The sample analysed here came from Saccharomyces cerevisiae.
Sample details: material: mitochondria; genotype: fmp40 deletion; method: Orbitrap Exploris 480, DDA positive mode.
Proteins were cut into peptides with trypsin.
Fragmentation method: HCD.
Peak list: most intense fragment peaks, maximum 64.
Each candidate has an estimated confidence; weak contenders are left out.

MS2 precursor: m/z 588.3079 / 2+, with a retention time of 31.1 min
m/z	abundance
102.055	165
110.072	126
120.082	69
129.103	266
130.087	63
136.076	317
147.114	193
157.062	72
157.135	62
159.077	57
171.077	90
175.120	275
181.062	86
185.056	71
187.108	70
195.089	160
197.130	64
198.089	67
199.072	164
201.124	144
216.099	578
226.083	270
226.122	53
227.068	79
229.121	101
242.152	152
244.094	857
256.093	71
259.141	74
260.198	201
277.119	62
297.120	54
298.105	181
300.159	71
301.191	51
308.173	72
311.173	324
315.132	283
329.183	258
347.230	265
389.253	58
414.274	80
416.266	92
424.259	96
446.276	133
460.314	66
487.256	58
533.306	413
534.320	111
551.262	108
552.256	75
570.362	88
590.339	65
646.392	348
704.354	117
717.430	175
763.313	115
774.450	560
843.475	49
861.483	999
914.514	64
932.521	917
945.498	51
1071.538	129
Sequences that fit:
#1 NEASGALSGLTR | confident, 99%
PTMs: none; Elemental formula: C47H82N16O19; Error: +6.0 ppm; Bonds covered: 9 of 11; Protein's organism: Saccharomyces cerevisiae
Assigned peaks: 102.06 = imm. E | 159.08 = AS internal | 175.12 = y(1) | 201.12 = LS internal | 216.10 = a(2) | 226.08 = b(2)-H2O | 227.07 = b(2)-NH3 | 242.15 = GAL internal | 244.09 = b(2) | 259.14 = y(2)-NH3 | 297.12 = b(3)-H2O | 298.11 = b(3)-NH3 | 315.13 = b(3) | 329.18 = SGAL internal | 389.25 = y(3) | 446.28 = y(4) | 533.31 = y(5) | 646.39 = y(6) | 717.43 = y(7) | 774.45 = y(8) | 843.48 = y(9)-H2O | 861.48 = y(9) | 914.51 = y(10)-H2O | 932.52 = y(10)